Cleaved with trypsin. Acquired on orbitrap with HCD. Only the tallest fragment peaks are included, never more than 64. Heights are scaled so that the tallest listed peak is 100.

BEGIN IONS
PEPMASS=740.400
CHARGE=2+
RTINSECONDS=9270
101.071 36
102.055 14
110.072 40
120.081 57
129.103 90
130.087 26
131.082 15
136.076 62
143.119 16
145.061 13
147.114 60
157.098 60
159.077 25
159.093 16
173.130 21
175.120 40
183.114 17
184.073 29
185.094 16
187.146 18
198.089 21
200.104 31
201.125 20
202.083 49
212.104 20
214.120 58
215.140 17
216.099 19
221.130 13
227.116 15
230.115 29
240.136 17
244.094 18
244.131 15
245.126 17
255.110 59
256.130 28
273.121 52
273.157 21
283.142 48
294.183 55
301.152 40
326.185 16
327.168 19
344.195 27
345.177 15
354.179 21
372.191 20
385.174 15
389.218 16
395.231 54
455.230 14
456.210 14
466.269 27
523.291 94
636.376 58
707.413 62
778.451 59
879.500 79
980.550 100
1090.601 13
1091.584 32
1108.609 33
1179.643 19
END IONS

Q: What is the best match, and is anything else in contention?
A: TAGAAQLEGSKAFTK - 98%

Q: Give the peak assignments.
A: y1+ (147.114); y3+ (395.231); y4+ (466.269); y9+ (980.550); y10+ (1108.609); y11+ (1179.643); b3+ (230.115); b4+ (301.152); b5+ (372.191); y1-H2O+ (129.103); y1-NH3+ (130.087); y10-H2O+ (1090.601); y10-NH3+ (1091.584); b3-H2O+ (212.104); b4-H2O+ (283.142); b5-H2O+ (354.179); a4+ (273.157); a5+ (344.195); int. AGA (200.104); Imm-Q (101.071); Imm-E (102.055); Imm-F (120.081)